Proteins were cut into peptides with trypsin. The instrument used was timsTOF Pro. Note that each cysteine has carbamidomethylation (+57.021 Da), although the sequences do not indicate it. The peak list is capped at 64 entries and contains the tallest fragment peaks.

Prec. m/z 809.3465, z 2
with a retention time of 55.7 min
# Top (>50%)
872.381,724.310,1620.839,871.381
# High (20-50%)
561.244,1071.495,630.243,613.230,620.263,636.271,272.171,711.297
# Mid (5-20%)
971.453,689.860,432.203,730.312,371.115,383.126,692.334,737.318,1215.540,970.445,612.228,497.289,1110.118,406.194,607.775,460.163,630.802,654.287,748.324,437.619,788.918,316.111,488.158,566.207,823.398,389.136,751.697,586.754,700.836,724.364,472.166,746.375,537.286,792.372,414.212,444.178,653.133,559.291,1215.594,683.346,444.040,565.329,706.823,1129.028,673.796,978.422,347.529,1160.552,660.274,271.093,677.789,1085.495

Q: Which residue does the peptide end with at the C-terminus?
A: Arginine, symbol R.

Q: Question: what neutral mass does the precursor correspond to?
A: 1616.678 Da. Working: subtract the proton mass 1.00728 from the m/z, then multiply by 2.

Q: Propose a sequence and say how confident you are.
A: SADEGSTVFYECPR
Probability correct: 0.99

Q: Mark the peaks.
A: 724.31 y5 | 871.38 y6 | 561.24 y4 | 1071.50 y8 | 630.24 b7-H2O | 272.17 y2 | 432.20 y3 | 730.31 y12 2+ | 1215.54 y10 | 970.45 y7 | 460.16 b5